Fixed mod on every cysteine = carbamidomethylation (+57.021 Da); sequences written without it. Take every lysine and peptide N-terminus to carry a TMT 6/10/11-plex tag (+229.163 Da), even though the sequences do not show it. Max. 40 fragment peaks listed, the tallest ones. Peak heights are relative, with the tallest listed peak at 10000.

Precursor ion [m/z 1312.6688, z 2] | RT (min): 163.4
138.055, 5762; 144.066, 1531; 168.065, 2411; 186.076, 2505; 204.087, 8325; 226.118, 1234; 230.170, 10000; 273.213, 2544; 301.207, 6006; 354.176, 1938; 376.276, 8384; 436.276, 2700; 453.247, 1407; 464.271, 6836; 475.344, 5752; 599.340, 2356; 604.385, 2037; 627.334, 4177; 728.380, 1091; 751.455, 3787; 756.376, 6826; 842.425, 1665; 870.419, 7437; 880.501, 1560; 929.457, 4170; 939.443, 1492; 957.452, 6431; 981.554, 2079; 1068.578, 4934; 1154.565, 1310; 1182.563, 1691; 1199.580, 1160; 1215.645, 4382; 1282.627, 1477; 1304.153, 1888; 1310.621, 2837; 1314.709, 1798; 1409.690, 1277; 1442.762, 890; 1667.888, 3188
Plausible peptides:
1. AYYENSPQQVFSTEFEVK 99%
Calculated monoisotopic mass: 2623.3212 Da
Precursor mass error: +0.7 ppm
Intensity explained: 84%
Cleavages seen: 16 of 17
Protein match: Complement C3 (C3, P01024)
Protein positions: 208-225
Taxon: Homo sapiens
Neutral mass: 2623.323 Da
Fragment matches: 376.276 -> y1; 475.344 -> y2; 604.385 -> y3; 751.455 -> y4; 880.501 -> y5; 981.554 -> y6; 1068.578 -> y7; 1215.645 -> y8; 1314.709 -> y9; 1442.762 -> y10; 1667.888 -> y12; 301.207 -> b1; 464.271 -> b2; 627.334 -> b3; 756.376 -> b4; 870.419 -> b5; 957.452 -> b6; 1182.563 -> b8; 1310.621 -> b9; 1409.690 -> b10; 939.443 -> b6-H2O; 273.213 -> a1; 436.276 -> a2; 599.340 -> a3; 728.380 -> a4; 842.425 -> a5; 929.457 -> a6; 1154.565 -> a8; 1282.627 -> a9; 1304.153 -> parent-NH3++; 226.118 -> int PQ; 354.176 -> int PQQ; 453.247 -> int PQQV; 230.170 -> cleaved tag

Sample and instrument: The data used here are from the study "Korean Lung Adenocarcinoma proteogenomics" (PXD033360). The sample material stems from Homo sapiens. The sample: material: lung tissue; clinical group: never-smoker lung adenocarcinoma without EGFR or ALK alteration; extract: tryptic peptides, high-pH reversed-phase fraction, global proteome; fraction: 10. For digestion, trypsin was used. Instrument: Q Exactive (fragmentation by HCD).